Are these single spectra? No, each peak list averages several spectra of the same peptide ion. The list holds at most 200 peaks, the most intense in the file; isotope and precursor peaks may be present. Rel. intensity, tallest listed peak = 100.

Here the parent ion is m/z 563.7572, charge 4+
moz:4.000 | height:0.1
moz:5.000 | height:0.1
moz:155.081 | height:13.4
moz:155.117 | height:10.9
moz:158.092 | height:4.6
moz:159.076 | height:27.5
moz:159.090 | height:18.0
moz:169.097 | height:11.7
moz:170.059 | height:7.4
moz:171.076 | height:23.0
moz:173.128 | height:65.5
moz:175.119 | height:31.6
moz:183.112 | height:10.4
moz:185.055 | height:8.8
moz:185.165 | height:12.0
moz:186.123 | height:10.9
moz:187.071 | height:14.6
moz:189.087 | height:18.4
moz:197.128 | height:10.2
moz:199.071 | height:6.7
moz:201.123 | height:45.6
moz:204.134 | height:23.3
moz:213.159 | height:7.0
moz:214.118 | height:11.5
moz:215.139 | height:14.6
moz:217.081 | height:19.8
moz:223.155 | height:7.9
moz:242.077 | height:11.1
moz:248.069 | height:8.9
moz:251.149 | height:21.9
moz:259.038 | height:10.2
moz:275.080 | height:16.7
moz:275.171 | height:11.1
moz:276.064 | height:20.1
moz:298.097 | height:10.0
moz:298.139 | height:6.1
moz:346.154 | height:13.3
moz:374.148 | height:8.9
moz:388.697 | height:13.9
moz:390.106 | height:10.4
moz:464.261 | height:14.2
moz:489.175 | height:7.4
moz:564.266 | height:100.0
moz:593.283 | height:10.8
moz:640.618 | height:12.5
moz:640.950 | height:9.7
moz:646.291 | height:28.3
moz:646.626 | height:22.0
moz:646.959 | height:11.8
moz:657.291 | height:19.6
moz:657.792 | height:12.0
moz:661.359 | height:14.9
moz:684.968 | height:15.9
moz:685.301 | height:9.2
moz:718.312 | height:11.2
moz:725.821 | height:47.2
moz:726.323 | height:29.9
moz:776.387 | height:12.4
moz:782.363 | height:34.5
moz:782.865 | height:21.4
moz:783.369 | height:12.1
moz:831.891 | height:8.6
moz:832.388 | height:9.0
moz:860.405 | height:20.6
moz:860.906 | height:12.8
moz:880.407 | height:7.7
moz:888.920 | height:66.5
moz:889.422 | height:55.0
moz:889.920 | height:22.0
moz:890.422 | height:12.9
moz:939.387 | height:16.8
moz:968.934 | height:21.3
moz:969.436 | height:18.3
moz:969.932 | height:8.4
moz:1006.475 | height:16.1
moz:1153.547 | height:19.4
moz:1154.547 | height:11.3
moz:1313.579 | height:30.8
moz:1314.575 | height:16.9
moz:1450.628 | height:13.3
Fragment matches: y16 2+ at 888.920, a2 at 173.128, y16 2+ iso1 at 889.422, y12 2+ at 725.821, b2 at 201.123, y13 2+ at 782.363, y11 at 1313.579, y12 2+ iso1 at 726.323, y17 3+ at 646.291, y2 at 204.134, y17 3+ iso1 at 646.626, y16 2+ iso2 at 889.920, internal LH at 251.149, y13 2+ iso1 at 782.865, y17 2+ at 968.934, y15 2+ at 860.405, internal DC[Carbamidomethyl] at 276.064, internal TD at 217.081, y11 2+ at 657.291, y10 at 1153.547, internal TD-CO at 189.087, y17 2+ iso1 at 969.436, y11 iso1 at 1314.575, internal C[Carbamidomethyl]GG at 275.080, y9 at 1006.475, y6 at 661.359, y7 2+ at 388.697, y12 at 1450.628, y16 2+ iso3 at 890.422, y15 2+ iso1 at 860.906, y7 at 776.387, y13 2+ iso2 at 783.369, internal VL-CO at 185.165, y11 2+ iso1 at 657.792, y17 3+ iso2 at 646.959, internal GGV at 214.118, y10 iso1 at 1154.547, y19 3+ at 718.312, y3 at 275.171, y2-H2O at 186.123, b2-H2O at 183.112, internal DC[Carbamidomethyl]GG at 390.106, internal HC[Carbamidomethyl] at 298.097, y14 2+ iso1 at 832.388, internal DC[Carbamidomethyl]-CO at 248.069, internal C[Carbamidomethyl]GGV at 374.148, y14 2+ at 831.891, y17 2+ iso2 at 969.932, internal LH-CO at 223.155, y16-NH3 2+ at 880.407, internal VL at 213.159, internal TD-H2O at 199.071, b3-H2O at 298.139
First choice: VTDC[Carbamidomethyl]GGVLHC[Carbamidomethyl]FTEDRETAGK - 0.99
PTMs: carbamidomethylation on C4 and carbamidomethylation on C10
Elemental formula: C92H146N28O34S2
Bond coverage: 15 of 19
From protein: Uncharacterized metal-dependent hydrolase YcfH (ycfH, P0AFQ7)
Residues: 147-166
Taxon: Escherichia coli
Stretches of unproven order: T12-E13, R15-T17, G19-K20

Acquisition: Species of origin: Escherichia coli. Fragmented using HCD.